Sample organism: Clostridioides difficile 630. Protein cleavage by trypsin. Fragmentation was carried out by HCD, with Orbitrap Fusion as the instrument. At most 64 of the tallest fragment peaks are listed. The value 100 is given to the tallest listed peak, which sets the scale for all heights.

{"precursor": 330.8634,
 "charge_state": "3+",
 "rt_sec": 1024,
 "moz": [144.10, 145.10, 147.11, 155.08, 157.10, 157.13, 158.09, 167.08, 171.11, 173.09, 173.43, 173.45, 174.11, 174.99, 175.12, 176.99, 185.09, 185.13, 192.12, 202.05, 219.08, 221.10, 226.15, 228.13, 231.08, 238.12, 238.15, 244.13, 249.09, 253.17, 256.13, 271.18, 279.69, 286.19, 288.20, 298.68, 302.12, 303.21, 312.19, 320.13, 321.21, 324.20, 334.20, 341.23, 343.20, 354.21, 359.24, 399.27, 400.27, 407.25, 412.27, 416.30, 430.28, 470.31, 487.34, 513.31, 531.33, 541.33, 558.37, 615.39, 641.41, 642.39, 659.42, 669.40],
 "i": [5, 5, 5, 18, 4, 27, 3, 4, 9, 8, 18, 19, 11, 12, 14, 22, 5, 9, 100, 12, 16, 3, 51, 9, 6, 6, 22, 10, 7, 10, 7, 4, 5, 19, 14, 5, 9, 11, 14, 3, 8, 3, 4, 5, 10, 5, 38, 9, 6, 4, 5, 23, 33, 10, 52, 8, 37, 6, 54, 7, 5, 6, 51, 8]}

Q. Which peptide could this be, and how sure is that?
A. LAM(+15.99)TAAIRK 99%

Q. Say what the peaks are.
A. y1 at 147.11, a2 at 157.13, b2 at 185.13, internal TAA at 244.13, y5-NH3²⁺ at 271.18, y5²⁺ at 279.69, y2-NH3 at 286.19, internal AM(+15.99)T-H2O at 302.12, y2 at 303.21, internal AM(+15.99)T at 320.13, y6-H2O²⁺ at 321.21, internal AIR at 341.23, y3-NH3 at 399.27, internal AAIR at 412.27, y3 at 416.30, y4-NH3 at 470.31, y4 at 487.34, y5 at 558.37, y6-H2O at 641.41, y6-NH3 at 642.39, y6 at 659.42

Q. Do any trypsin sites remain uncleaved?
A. 1; cleavage was missed after R8.

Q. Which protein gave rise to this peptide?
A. Fructose-1,6-bisphosphate aldolase (fba, Q188J1), residues 259 to 267.